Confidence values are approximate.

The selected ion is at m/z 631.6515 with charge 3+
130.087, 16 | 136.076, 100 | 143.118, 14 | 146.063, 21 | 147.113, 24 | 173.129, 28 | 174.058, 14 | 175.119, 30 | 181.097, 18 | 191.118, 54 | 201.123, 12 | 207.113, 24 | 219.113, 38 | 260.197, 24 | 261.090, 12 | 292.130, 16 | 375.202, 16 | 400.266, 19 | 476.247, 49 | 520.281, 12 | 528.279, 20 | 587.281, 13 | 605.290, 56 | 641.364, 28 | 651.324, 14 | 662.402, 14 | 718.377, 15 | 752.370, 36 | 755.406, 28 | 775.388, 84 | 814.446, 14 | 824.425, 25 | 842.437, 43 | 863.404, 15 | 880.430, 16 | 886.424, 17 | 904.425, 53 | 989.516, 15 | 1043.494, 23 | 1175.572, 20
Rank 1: ERELLNSFEGLETAER - 0.99
Chemical formula: C80H129N23O30
Error: +2.7 ppm
Bonds covered: 10 of 15
Protein match: Coiled-coil domain-containing protein 51 (CELE_ZC477.3, H2KZ70)
Taxon: Caenorhabditis elegans
Neutral mass: 1891.933 Da
Residues the ladder does not order: E1-L4, E9-G10, A14-E15
Assigned peaks: 605.29 = y5, 476.25 = y4, 842.44 = b7, 175.12 = y1, 641.36 = b5, 755.41 = b6, 824.43 = b7-18, 528.28 = b4, 1175.57 = b10, 886.42 = y8-18, 375.20 = y3, 718.38 = y6, 989.52 = b8, 814.45 = a7, 587.28 = y5-18

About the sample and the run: Organisms in this study: Caenorhabditis elegans and Homo sapiens. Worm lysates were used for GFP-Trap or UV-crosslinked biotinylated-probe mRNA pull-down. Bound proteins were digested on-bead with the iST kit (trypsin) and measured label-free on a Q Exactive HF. The protease here was trypsin. Data were collected with HCD fragmentation on Q Exactive HF.